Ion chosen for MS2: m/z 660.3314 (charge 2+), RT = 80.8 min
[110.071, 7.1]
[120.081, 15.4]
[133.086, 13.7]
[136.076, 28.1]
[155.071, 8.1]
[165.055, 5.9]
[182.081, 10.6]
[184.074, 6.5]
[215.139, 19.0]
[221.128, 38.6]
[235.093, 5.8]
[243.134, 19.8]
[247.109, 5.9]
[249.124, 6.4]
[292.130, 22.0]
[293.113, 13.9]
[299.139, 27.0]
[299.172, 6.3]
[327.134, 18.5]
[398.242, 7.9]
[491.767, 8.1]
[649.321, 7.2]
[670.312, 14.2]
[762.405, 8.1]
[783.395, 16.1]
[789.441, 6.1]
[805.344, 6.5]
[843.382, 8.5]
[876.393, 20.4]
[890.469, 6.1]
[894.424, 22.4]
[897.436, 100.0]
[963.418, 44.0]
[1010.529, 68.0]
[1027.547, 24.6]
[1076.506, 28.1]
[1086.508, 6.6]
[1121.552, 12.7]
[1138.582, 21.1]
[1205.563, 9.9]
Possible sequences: {"TFFHHINLQY": 0.99}
Mods: none
Formula: C64H86N16O15
Precursor error: +1.8 ppm
Share of listed intensity explained: 52%
Bonds covered: 6 of 9
Neutral mass: 1318.648 Da
Residues the ladder does not order: T1-F2, F3-H5
What each peak is: 110.071 = imm(H), 120.081 = imm(F), 136.076 = imm(Y), 182.081 = y1, 221.128 = a2, 249.124 = b2, 292.130 = y2-H2O, 293.113 = y2-NH3, 670.312 = b5, 783.395 = b6, 897.436 = b7, 1010.529 = b8, 1121.552 = b9-NH3, 1138.582 = b9

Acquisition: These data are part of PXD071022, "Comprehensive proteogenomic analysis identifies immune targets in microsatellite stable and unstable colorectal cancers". This one is from Homo sapiens. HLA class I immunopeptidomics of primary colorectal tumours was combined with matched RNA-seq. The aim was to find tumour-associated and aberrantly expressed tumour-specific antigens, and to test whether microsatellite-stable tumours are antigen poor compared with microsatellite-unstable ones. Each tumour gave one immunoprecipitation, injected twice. There was no protease digestion in this experiment. The instrument used was Orbitrap Ascend.